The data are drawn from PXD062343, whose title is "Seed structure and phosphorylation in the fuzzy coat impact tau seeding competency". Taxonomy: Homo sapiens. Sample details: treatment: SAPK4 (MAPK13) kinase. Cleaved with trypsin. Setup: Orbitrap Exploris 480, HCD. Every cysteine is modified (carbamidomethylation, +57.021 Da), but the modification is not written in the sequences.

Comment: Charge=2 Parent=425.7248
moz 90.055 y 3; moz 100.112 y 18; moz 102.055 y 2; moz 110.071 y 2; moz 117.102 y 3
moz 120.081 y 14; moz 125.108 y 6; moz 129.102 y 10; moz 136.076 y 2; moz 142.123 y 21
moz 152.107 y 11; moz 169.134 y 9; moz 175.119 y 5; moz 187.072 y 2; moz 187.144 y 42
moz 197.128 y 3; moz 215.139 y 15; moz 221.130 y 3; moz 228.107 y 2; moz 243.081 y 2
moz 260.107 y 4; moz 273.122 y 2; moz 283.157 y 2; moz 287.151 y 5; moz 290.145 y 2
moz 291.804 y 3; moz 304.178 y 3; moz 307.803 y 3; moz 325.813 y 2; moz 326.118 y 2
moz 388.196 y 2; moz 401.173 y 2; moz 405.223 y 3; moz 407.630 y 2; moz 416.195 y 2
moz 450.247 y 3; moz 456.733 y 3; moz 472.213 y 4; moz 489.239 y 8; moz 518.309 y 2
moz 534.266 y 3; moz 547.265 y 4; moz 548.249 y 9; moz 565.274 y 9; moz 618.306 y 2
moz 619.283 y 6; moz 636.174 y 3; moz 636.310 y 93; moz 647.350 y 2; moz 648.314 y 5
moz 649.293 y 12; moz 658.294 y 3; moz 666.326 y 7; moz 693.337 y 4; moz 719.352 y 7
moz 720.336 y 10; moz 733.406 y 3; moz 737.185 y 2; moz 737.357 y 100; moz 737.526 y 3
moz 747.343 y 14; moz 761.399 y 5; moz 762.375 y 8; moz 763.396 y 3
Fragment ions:
y6: 737.357
y5: 636.310
a2: 187.144
b2: 215.139
immonium F: 120.081
y6-NH3: 720.336
y4: 489.239
y6-H2O: 719.352
y5-NH3: 619.283
b6: 761.399
y4-NH3: 472.213
int FREN: 547.265
int TFR: 405.223
y1: 90.055
b2-H2O: 197.128
int FR: 304.178
int TFRE: 534.266
b5: 647.350
y2-NH3: 187.072
immonium E: 102.055
b4: 518.309
Peptide call: LTFRENA
P(correct): 0.99
Mods: none
Intensity explained: 60%
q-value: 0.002
From protein: Microtubule-associated protein tau (MAPT, P10636)
Taxon: Homo sapiens
Measured neutral mass: 849.435 Da
Order not fixed by the main ion series: none